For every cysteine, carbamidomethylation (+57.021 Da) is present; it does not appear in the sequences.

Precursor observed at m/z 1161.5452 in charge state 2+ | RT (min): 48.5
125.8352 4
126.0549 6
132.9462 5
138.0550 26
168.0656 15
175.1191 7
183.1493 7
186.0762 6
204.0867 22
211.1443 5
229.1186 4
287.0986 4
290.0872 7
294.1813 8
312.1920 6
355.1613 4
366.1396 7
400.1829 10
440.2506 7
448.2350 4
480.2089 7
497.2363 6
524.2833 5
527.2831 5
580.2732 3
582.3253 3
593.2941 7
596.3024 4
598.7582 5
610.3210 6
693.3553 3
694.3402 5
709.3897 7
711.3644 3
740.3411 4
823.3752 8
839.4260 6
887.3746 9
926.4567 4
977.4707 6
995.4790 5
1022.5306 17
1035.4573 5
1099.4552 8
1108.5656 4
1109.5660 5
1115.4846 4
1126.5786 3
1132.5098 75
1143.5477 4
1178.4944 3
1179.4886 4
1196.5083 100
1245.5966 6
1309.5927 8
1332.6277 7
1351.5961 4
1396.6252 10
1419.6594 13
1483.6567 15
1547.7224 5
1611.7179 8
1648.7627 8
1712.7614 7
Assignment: LDGNPLTQSSLPPDM[+15.9949]YECLR
P(correct): 0.99
Elemental formula: C98H156N26O35S2 | Calculated monoisotopic mass: 2321.0668 Da | Precursor mass error: +3.9 ppm | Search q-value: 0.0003 | Protein: Lumican (Lum, P51885) | Organism: Mus musculus | Precursor neutral mass: 2321.076 Da | Order taken from the database: L1-D2, G3-N4, P13-D14, Y16-E17, C18-L19
Assignments: 175.1191 -> y1, 183.1493 -> internal PL-CO, 211.1443 -> internal PL, 229.1186 -> b2, 287.0986 -> internal DGN, 294.1813 -> internal PLT-H2O, 312.1920 -> internal PLT, 400.1829 -> b4, 440.2506 -> internal PLTQ, 448.2350 -> y3, 480.2089 -> b5-NH3, 497.2363 -> b5, 527.2831 -> internal PLTQS, 582.3253 -> a6, 593.2941 -> b6-NH3, 610.3210 -> b6, 693.3553 -> b7-H2O, 694.3402 -> b7-NH3, 711.3644 -> b7, 740.3411 -> y5, 823.3752 -> y6-CH4SO, 839.4260 -> b8, 887.3746 -> y6, 926.4567 -> b9, 995.4790 -> b10-H2O, 1035.4573 -> y8-CH4SO, 1099.4552 -> y8, 1108.5656 -> b11-H2O, 1109.5660 -> b11-H2O 13C, 1126.5786 -> b11, 1132.5098 -> y9-CH4SO, 1178.4944 -> y9-H2O, 1179.4886 -> y9-NH3, 1196.5083 -> y9, 1245.5966 -> y10-CH4SO, 1309.5927 -> y10, 1332.6277 -> y11-CH4SO, 1396.6252 -> y11, 1419.6594 -> y12-CH4SO, 1483.6567 -> y12, 1547.7224 -> y13-CH4SO, 1611.7179 -> y13, 1648.7627 -> y14-CH4SO, 1712.7614 -> y14

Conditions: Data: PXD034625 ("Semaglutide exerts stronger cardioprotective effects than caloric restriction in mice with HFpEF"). Derived from Mus musculus. Sample details: material: blood plasma. Proteolytic enzyme: trypsin. Peptides were fragmented with HCD.